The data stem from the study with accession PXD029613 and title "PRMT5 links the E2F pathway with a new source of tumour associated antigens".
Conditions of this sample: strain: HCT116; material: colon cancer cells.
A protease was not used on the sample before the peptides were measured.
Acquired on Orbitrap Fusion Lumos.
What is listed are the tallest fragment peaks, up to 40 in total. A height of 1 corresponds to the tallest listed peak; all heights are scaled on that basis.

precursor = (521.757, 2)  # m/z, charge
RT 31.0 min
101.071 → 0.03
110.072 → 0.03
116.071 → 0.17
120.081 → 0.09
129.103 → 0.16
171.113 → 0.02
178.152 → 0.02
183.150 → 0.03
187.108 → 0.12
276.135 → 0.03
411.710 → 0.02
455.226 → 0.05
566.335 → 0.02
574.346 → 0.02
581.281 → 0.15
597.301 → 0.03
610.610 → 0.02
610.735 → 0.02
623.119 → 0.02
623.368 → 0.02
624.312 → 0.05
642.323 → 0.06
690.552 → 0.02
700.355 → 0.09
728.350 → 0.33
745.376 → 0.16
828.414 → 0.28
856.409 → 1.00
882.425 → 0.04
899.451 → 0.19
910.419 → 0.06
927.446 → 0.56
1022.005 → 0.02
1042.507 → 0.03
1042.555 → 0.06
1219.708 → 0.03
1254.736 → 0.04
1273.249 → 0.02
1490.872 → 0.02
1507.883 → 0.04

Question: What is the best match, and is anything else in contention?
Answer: REHSAFQAP
Confidence: secure
Runners-up: none

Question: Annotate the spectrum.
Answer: y1 (116.071), y2 (187.108), b5 (581.281), b6 (728.350), b7 (856.409), b8 (927.446), b8-NH3 (910.419), b8-H2O^2 (455.226), a6 (700.355), a7 (828.414), a8 (899.451), p (1042.507), int. FQ (276.135), Imm-Q (101.071), Imm-H (110.072), Imm-F (120.081)

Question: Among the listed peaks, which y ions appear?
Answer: y1 and y2.

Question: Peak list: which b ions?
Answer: b5, b6, b7 and b8.